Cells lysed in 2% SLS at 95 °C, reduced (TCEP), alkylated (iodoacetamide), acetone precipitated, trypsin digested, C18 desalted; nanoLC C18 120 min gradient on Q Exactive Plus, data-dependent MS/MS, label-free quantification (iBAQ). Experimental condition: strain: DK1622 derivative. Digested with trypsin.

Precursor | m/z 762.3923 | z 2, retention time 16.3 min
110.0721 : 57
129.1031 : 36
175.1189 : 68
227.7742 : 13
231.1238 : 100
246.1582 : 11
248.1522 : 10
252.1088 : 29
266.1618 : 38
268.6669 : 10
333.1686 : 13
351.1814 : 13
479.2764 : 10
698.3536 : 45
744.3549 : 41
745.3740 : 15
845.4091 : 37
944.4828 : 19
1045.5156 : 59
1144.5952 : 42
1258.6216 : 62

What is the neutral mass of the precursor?
1522.770 Da, calculated as (m/z − 1.00728) × 2.

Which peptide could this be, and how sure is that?
  KHNVTVTPEEVDR	99%

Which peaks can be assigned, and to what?
imm(H) = 110.07, y1 = 175.12, b2-H2O = 248.15, int HN = 252.11, b2 = 266.16, int HNV = 351.18, b4 = 479.28, y12 2+ = 698.35, y6 = 744.35, y7 = 845.41, y8 = 944.48, y9 = 1045.52, y10 = 1144.60, y11 = 1258.62

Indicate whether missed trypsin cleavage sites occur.
Missed cleavage count: 1; located after K1.

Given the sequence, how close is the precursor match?
m/z (calc) = 762.3943; error = -2.6 ppm.

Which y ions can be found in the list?
y1, y6, y7, y8, y9, y10, y11 and y12.

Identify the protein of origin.
peptidylprolyl isomerase (MXAN_0469, Q1DF34), residues 113 to 125.